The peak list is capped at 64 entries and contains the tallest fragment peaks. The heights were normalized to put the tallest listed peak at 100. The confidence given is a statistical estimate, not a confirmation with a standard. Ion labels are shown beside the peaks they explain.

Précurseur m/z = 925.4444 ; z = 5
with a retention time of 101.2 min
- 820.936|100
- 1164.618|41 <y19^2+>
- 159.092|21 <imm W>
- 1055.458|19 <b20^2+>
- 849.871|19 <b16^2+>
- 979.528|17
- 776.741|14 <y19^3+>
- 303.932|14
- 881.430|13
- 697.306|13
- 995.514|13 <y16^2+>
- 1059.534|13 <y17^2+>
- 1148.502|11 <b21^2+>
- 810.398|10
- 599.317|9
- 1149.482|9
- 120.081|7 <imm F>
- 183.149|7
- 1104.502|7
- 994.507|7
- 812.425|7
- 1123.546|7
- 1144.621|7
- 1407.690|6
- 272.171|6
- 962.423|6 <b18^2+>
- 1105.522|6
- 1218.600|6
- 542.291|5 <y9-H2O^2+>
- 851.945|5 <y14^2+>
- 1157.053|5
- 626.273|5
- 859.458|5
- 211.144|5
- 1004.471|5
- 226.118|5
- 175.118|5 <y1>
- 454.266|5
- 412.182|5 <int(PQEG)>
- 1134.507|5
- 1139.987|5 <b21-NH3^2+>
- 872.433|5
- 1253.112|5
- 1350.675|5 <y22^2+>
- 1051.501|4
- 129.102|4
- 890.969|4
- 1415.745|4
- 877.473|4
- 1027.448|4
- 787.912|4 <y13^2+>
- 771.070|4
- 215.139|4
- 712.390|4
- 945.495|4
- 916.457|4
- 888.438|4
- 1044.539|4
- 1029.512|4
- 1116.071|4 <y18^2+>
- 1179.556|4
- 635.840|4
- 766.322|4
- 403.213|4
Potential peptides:
- KEDAGHYQC(+57.02)GAHSSGLPQEGWPIQTWQLFVNEESTIPNRR: 0.90
Monoisotopic mass: 4622.1786 Da; Intensity explained: 35%; Precursor neutral mass: 4622.186 Da

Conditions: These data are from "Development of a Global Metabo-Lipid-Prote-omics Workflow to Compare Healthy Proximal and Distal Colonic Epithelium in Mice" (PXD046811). The sample analysed here came from Mus musculus. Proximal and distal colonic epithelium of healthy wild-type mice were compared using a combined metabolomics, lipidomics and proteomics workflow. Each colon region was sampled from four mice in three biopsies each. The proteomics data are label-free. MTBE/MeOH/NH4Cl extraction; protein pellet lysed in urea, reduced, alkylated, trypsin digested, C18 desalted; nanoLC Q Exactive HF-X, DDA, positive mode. The proteins were cleaved with trypsin. Data were collected with HCD fragmentation on Q Exactive HF-X.